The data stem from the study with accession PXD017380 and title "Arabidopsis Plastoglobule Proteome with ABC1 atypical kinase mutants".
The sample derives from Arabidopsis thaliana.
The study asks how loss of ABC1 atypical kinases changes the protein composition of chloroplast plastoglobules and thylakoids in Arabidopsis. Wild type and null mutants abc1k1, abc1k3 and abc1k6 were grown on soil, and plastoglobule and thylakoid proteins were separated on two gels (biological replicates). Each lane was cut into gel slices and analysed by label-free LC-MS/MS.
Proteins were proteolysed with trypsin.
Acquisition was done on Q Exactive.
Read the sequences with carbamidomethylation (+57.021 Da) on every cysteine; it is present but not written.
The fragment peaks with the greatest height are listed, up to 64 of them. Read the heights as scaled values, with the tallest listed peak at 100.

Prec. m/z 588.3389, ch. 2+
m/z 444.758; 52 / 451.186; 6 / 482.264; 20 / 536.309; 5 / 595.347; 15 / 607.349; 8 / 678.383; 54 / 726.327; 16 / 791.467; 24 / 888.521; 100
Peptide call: STVPIAAEIFK
Certainty: confident
PTMs: none
Elemental formula: C55H90N12O16
Precursor mass error: +3.0 ppm
Matched intensity: 76%
Cleavages seen: 5 of 10
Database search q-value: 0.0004
Observed mass: 1174.663 Da
Termini: one end was not made by the enzyme
Residues whose order the peaks leave open: S1-V3, E8-K11
Annotated peaks: 536.309 y4, 607.349 y5, 678.383 y6, 791.467 y7, 888.521 y8, 482.264 internal PIAAE, 595.347 internal PIAAEI